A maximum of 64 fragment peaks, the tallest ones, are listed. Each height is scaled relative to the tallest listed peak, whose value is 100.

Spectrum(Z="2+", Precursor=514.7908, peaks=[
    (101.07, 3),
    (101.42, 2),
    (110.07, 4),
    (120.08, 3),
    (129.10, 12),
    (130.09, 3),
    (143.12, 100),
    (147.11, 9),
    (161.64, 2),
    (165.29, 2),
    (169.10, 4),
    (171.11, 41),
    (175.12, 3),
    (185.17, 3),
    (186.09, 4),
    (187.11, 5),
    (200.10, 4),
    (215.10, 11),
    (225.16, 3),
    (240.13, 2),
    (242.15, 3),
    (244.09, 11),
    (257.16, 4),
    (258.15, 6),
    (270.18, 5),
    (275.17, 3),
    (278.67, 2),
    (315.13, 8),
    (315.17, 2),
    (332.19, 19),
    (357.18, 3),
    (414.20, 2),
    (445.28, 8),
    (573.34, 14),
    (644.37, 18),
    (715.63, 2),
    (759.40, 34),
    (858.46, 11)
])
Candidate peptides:
  GLVDAGALGQK (99%)
Mods: none
Formula: C44H77N13O15
Monoisotopic mass: 1027.5662 Da
Bonds covered: 8 of 10
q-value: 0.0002
Protein: 3-hydroxyacyl-CoA dehydrogenase/enoyl-CoA hydratase family protein (H16_A0461, Q0KEG0)
Position in protein: 276-286
Taxon: Cupriavidus necator
Fragment matches: y1 +K (147.11) | y2 +Q (275.17) | y3 +G (332.19) | y4 +L (445.28) | y6 +GA (573.34) | y7 +A (644.37) | y8 +D (759.40) | y9 +V (858.46) | b2 +GL (171.11) | b3 +V (270.18) | y1-H2O (129.10) | y1-NH3 (130.09) | y2-H2O (257.16) | y2-NH3 (258.15) | y3-NH3 (315.17) | a2 (143.12) | int(GQ) (186.09) | int(VD-CO) (187.11) | int(AGA) (200.10) | int(VD) (215.10) | int(GAL) (242.15) | int(DAG) (244.09) | int(DAGA) (315.13) | Q immonium (101.07)

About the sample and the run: The biological source of the sample is Cupriavidus necator H16. Experimental condition: strain: Re2058/pCB113 (derived from H16); material: promoter pull-down eluate from crude protein extract; medium: mineral salts medium with canola oil and urea; treatment: promoter DNA pull-down. Digestion enzyme: trypsin. MS/MS acquired on Q Exactive HF. The peak lists were processed by MaxQuant, which moves fragments of known charge to their 1+ m/z.